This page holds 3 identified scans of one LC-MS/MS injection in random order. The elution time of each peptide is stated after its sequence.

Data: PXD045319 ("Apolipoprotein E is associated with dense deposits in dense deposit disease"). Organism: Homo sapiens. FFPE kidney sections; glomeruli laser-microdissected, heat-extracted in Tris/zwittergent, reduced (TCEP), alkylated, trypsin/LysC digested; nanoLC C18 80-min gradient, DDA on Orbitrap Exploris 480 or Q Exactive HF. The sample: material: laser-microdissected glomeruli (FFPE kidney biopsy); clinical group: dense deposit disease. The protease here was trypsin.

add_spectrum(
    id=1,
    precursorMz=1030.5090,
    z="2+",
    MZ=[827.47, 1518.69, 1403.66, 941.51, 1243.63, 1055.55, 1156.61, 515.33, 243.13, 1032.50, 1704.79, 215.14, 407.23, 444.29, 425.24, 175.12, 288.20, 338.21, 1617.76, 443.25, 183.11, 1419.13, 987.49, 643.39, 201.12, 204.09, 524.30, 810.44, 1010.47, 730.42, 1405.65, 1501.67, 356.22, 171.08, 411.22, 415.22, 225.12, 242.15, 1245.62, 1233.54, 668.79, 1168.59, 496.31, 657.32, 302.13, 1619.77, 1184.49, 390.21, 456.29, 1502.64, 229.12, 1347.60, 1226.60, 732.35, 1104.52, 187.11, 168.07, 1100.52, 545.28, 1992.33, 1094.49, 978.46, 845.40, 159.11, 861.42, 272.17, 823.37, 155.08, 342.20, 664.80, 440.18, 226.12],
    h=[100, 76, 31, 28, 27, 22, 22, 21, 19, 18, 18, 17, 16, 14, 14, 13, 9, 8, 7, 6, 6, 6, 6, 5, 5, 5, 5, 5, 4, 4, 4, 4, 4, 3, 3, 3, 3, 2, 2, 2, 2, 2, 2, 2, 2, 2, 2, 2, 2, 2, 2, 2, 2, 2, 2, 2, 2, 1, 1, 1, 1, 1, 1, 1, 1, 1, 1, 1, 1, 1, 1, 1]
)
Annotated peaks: y1 at 175.12, y2 at 288.20, y3 at 444.29, y4 at 515.33, y5 at 643.39, y6 at 730.42, y7 at 827.47, y8 at 941.51, y9 at 1055.55, y10 at 1156.61, y11 at 1243.63, y12 at 1403.66, y13 at 1518.69, y14 at 1617.76, y15 at 1704.79, b2 at 243.13, b3 at 356.22, b4 at 443.25, b11 at 1233.54, y7-NH3 at 810.44, y11-NH3 at 1226.60, y13-NH3 at 1501.67, b2-H2O at 225.12, b3-H2O at 338.21, b4-H2O at 425.24, b5-H2O at 524.30, a2 at 215.14, internal SV-CO at 159.11, internal LS-H2O at 183.11, internal SV at 187.11, internal LS at 201.12, internal SVD at 302.13, internal LSVD at 415.22
Peptide candidates:
1. EILSVDC(cam)STNNPSQAK(fo)LR (probable)
Retention time: 51.4 min

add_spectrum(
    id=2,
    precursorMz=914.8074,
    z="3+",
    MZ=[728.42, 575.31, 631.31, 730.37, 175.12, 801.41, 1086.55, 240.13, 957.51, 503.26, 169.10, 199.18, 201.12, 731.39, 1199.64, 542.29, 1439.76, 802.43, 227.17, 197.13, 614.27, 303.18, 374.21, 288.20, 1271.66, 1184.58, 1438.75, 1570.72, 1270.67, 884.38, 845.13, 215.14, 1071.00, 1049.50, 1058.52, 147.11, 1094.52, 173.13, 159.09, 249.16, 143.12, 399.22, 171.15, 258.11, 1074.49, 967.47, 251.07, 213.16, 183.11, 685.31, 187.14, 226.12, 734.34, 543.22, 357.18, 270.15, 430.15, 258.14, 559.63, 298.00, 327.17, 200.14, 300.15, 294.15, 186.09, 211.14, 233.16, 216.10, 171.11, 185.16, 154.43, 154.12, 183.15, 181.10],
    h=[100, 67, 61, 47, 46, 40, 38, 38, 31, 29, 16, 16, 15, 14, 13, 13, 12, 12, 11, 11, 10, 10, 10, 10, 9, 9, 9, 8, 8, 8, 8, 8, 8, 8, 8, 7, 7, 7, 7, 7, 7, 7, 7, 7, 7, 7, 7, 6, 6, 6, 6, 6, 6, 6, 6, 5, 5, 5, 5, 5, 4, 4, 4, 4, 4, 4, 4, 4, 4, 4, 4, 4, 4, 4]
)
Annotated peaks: y1 at 175.12, y2 at 303.18, y3 at 374.21, y4 at 503.26, y5 at 631.31, y6 at 730.37, y7 at 801.41, y8 at 957.51, y9 at 1086.55, y10 at 1199.64, y11 at 1270.67, y13 at 1438.75, b2 at 227.17, y6-NH3++ at 357.18, b10-NH3 at 1058.52, a2 at 199.18, internal PAA at 240.13, internal GATP at 327.17, internal IEK(fo) at 399.22, y13 isotope at 1439.76
Peptide candidates:
1. LLLFSDGNSQGATPAAIEK(fo)AVQEAQR (probable)
Retention time: 84.5 min

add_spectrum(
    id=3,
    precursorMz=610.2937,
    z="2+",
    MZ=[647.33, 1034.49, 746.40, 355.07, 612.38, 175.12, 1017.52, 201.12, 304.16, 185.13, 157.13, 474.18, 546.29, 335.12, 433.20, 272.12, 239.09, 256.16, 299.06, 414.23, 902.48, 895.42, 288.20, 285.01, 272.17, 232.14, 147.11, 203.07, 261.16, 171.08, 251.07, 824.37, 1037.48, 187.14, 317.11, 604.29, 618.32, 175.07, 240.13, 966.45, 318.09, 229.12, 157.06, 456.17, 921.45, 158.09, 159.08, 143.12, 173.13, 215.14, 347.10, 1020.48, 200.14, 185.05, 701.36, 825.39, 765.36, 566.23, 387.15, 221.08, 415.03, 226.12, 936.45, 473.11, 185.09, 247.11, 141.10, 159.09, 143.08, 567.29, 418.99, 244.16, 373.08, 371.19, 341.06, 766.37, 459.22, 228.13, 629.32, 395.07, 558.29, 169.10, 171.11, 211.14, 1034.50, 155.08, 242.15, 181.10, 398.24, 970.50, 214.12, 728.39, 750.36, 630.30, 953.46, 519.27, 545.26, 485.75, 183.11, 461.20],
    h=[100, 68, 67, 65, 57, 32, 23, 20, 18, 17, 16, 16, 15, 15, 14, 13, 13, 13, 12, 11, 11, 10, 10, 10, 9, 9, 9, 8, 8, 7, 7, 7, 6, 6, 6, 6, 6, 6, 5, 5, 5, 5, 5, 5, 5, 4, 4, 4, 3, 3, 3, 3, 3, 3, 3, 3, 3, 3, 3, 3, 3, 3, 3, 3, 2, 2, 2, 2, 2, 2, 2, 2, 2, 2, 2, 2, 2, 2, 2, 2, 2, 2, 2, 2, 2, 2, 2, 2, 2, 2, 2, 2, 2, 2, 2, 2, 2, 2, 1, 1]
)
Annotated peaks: y1 at 175.12, y2 at 304.16, y3 at 433.20, y4 at 546.29, y5 at 647.33, y6 at 746.40, y7 at 902.48, y8 at 1017.52, b2 at 203.07, b3 at 318.09, b4 at 474.18, y1-NH3 at 158.09, y5-H2O at 629.32, y5-NH3 at 630.30, y6-H2O at 728.39, b2-H2O at 185.05, b4-H2O at 456.17, a2 at 175.07, internal DK(fo)V at 371.19, internal DDK(fo) at 387.15
Peptide candidates:
1. SDDK(fo)VTLEER (probable)
Retention time: 36.9 min